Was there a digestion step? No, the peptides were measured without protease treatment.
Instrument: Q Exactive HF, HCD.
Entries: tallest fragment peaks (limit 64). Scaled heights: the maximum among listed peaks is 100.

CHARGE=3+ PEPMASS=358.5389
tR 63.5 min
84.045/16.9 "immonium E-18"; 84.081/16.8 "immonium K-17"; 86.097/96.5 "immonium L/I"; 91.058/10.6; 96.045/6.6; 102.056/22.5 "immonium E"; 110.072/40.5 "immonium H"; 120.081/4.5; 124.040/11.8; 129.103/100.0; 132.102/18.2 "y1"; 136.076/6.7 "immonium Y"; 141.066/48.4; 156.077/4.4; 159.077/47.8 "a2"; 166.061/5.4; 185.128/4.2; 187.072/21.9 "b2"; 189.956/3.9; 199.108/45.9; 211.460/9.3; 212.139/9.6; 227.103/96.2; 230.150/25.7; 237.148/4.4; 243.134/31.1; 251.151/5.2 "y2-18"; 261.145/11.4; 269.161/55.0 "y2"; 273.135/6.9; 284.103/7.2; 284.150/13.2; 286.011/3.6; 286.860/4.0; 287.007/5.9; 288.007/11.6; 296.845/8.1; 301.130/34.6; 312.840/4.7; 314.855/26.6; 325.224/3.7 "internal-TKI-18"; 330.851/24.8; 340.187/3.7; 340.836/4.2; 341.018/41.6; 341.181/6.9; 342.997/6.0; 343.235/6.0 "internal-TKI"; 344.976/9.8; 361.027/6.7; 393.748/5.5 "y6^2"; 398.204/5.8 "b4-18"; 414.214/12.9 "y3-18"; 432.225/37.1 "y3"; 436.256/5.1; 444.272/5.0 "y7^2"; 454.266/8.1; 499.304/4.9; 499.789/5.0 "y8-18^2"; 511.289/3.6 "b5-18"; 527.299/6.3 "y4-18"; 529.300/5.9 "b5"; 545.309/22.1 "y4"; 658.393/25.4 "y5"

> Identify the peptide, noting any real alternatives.
GETKIIYHL [99%]

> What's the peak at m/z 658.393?
At m/z 658.393 the ion is y5, which denotes the last 5 residues (IIYHL), charge 1+.

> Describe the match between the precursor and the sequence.
The expected m/z is 358.5378, making the error +3.0 ppm.

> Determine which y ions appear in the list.
y1, y2, y3, y4, y5, y6 and y7.